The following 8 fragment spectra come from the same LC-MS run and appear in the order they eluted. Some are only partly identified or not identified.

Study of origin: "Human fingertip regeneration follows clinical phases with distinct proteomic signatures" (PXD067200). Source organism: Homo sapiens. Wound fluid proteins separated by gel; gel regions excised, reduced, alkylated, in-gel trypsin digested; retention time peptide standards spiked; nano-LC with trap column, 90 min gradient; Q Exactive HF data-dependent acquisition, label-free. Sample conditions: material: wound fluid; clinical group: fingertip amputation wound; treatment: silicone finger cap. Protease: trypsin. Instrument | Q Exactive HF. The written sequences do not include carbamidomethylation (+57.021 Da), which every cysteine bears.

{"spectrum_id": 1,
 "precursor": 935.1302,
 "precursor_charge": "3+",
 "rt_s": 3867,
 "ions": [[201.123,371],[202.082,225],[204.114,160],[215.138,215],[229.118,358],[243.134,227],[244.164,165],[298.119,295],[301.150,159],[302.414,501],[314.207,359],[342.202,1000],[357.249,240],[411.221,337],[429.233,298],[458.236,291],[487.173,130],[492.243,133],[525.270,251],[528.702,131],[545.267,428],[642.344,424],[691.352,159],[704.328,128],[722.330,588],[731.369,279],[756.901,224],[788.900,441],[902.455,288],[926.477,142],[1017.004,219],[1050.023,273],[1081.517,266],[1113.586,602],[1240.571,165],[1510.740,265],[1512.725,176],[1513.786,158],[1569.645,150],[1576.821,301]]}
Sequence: [Formyl]-SLLSNVEGDNAVPM[Oxidation]QHNNRPTQPLK
Probability correct: 25%
Runners-up: S[Formyl]LLSNVEGDNAVPM[Oxidation]QHNNRPTQPLK - 5%; SLLS[Formyl]NVEGDNAVPM[Oxidation]QHNNRPTQPLK - 5%; something unlisted - 65%
Labelled peaks (best match): 357.25 (y3), 788.90 (y13²⁺), 1017.00 (y18²⁺), 1081.52 (y19²⁺), 229.12 (b2), 342.20 (b3), 429.23 (b4), 642.34 (b6), 731.37 (y12-H2O²⁺), 756.90 (y13-CH4SO²⁺), 411.22 (b4-H2O), 525.27 (b5-H2O), 201.12 (a2), 314.21 (a3), 202.08 (int SN), 301.15 (int SNV)

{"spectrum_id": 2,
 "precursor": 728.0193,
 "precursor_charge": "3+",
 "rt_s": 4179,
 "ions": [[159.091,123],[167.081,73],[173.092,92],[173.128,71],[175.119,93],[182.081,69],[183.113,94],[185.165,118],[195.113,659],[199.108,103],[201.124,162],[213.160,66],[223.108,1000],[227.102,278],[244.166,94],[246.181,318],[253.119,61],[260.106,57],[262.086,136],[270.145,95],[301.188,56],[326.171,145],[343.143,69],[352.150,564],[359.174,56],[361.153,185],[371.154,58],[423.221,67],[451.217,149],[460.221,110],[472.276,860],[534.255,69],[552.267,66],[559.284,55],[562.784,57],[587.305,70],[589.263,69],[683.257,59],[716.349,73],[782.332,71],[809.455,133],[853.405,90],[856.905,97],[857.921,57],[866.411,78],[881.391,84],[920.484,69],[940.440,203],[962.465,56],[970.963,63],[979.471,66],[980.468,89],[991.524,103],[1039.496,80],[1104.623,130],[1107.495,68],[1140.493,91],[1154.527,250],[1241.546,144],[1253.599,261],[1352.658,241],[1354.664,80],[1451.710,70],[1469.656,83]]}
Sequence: GKGEGYRGTANTTTAGVPCQR with an M+1 precursor
Probability correct: 25%
Runners-up: GKGEGYRGTAN[Deamidated]TTTAGVPCQR - 5%; something unlisted - 70%
Labelled peaks (best match): 175.12 (y1), 716.35 (y6)

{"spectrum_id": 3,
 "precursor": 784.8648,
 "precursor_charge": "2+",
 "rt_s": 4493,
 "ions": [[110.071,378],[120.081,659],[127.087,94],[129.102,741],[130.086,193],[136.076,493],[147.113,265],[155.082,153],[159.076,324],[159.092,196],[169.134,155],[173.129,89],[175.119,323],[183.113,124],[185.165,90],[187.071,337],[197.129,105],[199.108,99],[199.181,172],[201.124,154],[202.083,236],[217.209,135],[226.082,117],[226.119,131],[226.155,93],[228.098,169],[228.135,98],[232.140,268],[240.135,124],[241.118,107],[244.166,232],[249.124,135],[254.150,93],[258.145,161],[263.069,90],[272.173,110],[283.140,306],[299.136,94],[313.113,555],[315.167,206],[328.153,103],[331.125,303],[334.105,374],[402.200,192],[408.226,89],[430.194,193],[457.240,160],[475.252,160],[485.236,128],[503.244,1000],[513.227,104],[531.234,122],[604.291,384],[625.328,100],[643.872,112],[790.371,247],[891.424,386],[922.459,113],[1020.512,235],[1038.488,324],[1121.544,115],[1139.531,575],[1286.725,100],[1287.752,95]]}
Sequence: DASGVTFTWTPSS[Formyl]GK
Probability correct: 40%
Runners-up: DASGVTFTWTPS[Formyl]SGK - 40%; DASGVTFTWT[Formyl]PSSGK - 5%
Labelled peaks (best match): 147.11 (y1), 503.24 (y5), 604.29 (y6), 790.37 (y7), 891.42 (y8), 1038.49 (y9), 1139.53 (y10), 187.07 (b2), 331.13 (b4), 430.19 (b5), 531.23 (b6), 129.10 (y1-H2O), 130.09 (y1-NH3), 485.24 (y5-H2O), 1121.54 (y10-H2O), 313.11 (b4-H2O), 513.23 (b6-H2O), 159.08 (a2), 402.20 (a5), 173.13 (int VT-CO), 183.11 (int VT-H2O), 199.11 (int TP), 201.12 (int VT), 240.14 (int GVT-H2O), 249.12 (int TF), 258.15 (int GVT), 315.17 (int ASGV), 120.08 (imm(F)), 159.09 (imm(W))

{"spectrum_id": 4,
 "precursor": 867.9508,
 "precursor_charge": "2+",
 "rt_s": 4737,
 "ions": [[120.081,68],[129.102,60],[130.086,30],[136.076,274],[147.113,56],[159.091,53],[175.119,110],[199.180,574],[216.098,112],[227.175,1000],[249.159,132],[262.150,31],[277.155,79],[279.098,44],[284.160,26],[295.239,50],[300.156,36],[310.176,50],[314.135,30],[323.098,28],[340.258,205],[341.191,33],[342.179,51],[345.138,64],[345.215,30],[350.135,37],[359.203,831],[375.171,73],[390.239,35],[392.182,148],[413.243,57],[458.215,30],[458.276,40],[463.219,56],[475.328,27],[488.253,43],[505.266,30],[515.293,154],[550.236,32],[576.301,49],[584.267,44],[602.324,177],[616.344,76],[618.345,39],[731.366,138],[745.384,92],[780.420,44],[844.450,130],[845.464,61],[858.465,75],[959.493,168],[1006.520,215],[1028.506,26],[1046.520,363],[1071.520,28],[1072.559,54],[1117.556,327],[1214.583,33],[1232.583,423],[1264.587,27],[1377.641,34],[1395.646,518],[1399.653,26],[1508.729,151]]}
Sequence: LLIYDASS[Formyl]LESGVPSR
Probability correct: 85%
Runners-up: something unlisted - 15%
Elemental formula: C76H123N19O27
Labelled peaks: 175.12 (y1), 262.15 (y2), 359.20 (y3), 458.28 (y4), 515.29 (y5), 602.32 (y6), 731.37 (y7), 844.45 (y8), 959.49 (y9), 1046.52 (y10), 1117.56 (y11), 1232.58 (y12), 1395.65 (y13), 1508.73 (y14), 227.18 (b2), 340.26 (b3), 618.35 (b5), 341.19 (y3-H2O), 342.18 (y3-NH3), 1028.51 (y10-H2O), 1214.58 (y12-H2O), 1377.64 (y13-H2O), 199.18 (a2), 249.16 (int IY-CO), 277.16 (int IY), 279.10 (int YD), 284.16 (int VPS), 350.14 (int YDA), 390.24 (int LIY), 392.18 (int IYD), 463.22 (int IYDA), 505.27 (int LIYD), 136.08 (imm(Y))

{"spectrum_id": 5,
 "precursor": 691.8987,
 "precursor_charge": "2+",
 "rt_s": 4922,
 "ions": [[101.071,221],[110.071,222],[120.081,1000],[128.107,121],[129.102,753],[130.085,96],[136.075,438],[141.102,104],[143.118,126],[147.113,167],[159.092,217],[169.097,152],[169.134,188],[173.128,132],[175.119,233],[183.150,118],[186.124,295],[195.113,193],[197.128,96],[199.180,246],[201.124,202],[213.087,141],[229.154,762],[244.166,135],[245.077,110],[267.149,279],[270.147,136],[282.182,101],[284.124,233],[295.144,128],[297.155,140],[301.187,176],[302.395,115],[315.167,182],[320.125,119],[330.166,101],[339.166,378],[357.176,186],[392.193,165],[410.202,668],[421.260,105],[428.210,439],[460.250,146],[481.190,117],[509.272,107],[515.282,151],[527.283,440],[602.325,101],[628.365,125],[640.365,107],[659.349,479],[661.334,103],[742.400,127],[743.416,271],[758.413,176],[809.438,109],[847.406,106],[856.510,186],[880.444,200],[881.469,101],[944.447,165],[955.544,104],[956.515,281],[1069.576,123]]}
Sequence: [Acetyl]-LGGSAVISLEGKPL
Probability correct: 40%
Runners-up: something unlisted - 60%
Labelled peaks: 229.15 (y2), 743.42 (y7), 856.51 (y8), 270.15 (b3), 357.18 (b4), 428.21 (b5), 527.28 (b6), 640.37 (b7), 195.11 (b2-H2O), 339.17 (b4-H2O), 410.20 (b5-H2O), 509.27 (b6-H2O), 128.11 (a1), 297.16 (int EGK-H2O), 315.17 (int EGK), 330.17 (int SLE)

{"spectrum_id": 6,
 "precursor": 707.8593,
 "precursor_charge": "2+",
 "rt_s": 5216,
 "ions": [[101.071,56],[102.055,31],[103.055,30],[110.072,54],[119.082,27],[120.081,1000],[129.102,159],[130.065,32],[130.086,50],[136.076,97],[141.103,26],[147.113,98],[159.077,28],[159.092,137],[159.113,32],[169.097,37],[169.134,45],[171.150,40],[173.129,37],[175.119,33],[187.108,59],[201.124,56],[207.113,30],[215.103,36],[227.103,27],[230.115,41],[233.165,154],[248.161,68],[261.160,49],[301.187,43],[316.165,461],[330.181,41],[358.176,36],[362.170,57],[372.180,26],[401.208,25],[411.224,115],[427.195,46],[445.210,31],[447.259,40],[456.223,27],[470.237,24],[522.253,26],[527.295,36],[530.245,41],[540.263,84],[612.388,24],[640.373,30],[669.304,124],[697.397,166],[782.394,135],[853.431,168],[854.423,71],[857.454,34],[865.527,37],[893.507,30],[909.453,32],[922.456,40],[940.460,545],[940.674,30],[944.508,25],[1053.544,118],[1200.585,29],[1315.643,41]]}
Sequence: VS[Formyl]FLSALEEYTK
Probability correct: 55%
Runners-up: [Formyl]-VSFLSALEEYTK - 5%; something unlisted - 40%
Labelled peaks (best match): 147.11 (y1), 248.16 (y2), 411.22 (y3), 540.26 (y4), 669.30 (y5), 782.39 (y6), 853.43 (y7), 940.46 (y8), 1053.54 (y9), 1315.64 (y11), 215.10 (b2), 362.17 (b3), 129.10 (y1-H2O), 130.09 (y1-NH3), 522.25 (y4-H2O), 922.46 (y8-H2O), 187.11 (a2), 159.08 (int SA), 173.13 (int LS-CO), 201.12 (int LS), 233.17 (int FL-CO), 261.16 (int FL), 102.06 (imm(E)), 120.08 (imm(F)), 136.08 (imm(Y))

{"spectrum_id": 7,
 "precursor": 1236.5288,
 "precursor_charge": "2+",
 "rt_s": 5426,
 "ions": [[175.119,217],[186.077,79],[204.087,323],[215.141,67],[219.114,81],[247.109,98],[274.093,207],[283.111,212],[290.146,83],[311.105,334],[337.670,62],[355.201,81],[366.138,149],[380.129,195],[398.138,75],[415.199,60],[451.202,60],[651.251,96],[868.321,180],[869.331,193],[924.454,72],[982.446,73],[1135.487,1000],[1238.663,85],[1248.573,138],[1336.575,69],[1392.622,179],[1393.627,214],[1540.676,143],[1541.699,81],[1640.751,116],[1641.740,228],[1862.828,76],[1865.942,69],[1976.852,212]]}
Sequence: M[Oxidation]YSVN[Deamidated]GYTFGSLPGLSMCAEDR
Probability correct: 40%
Runners-up: something unlisted - 60%
Labelled peaks: 175.12 (y1), 290.15 (y2), 868.32 (y7), 1135.49 (y10), 1248.57 (y11), 1392.62 (y13), 1640.75 (y15), 311.11 (b2), 398.14 (b3), 247.11 (b2-CH4SO), 380.13 (b3-H2O), 651.25 (b6-H2O), 283.11 (a2), 869.33 (y7 isotope), 1393.63 (y13 isotope), 1641.74 (y15 isotope)

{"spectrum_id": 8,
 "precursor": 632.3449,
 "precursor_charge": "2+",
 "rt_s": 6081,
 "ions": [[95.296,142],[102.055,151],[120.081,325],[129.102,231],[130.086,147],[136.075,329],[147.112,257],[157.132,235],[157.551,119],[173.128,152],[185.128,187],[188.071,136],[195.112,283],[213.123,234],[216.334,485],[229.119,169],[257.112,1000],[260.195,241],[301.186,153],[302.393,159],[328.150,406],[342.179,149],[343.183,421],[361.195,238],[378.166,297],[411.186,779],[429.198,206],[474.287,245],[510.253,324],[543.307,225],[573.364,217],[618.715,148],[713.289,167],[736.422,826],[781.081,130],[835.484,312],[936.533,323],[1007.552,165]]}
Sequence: [Formyl]-DLATVYVDVLK
Probability correct: 90%
Elemental formula: C58H94N12O19
Labelled peaks: 147.11 (y1), 260.20 (y2), 474.29 (y4), 573.36 (y5), 736.42 (y6), 835.48 (y7), 936.53 (y8), 257.11 (b2), 328.15 (b3), 429.20 (b4), 129.10 (y1-H2O), 130.09 (y1-NH3), 411.19 (b4-H2O), 510.25 (b5-H2O), 229.12 (a2), 157.13 (int LA-CO), 185.13 (int LA), 378.17 (int YVD), 136.08 (imm(Y))